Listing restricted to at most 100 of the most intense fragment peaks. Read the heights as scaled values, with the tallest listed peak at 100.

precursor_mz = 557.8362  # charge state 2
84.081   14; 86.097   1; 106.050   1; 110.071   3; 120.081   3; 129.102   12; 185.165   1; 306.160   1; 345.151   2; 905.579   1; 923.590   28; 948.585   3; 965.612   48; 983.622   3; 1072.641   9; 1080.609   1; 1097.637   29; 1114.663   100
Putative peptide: VINGRIRRM
Match confidence: 0.85
Elemental formula: C46H87N19O11S
Calculated mass: 1113.6553 Da
Error: +2.3 ppm
Share of listed intensity explained: 60%
Bonds covered: 2 of 8
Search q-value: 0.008
Protein match: Large proline-rich protein BAG6 (BAG6, P46379)
Protein positions: 894-902
Taxon: Homo sapiens
Observed mass: 1113.658 Da
Fragment annotation:
mz,ion
86.097,Imm-L/I
185.165,a2
306.160,y2
948.585,b8-17
965.612,b8
1114.663,p

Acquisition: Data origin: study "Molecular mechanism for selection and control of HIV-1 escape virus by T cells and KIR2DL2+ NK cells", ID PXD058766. Organisms in this study: Homo sapiens and Human immunodeficiency virus 1. The study examines how HLA-C*12:02-restricted CD8+ T cells select an HIV-1 Pol escape mutant (PolV472A) and how KIR2DL2+ NK cells recognise cells infected with it. HLA class I immunopeptidomes were profiled from CD4.221-C*12:02 cells infected with wild-type NL4-3 or the PolV472A mutant virus, each sample split into odd and even HPLC fraction pools. No digest: the peptides were measured without adding a protease. Instrument = Q Exactive HF.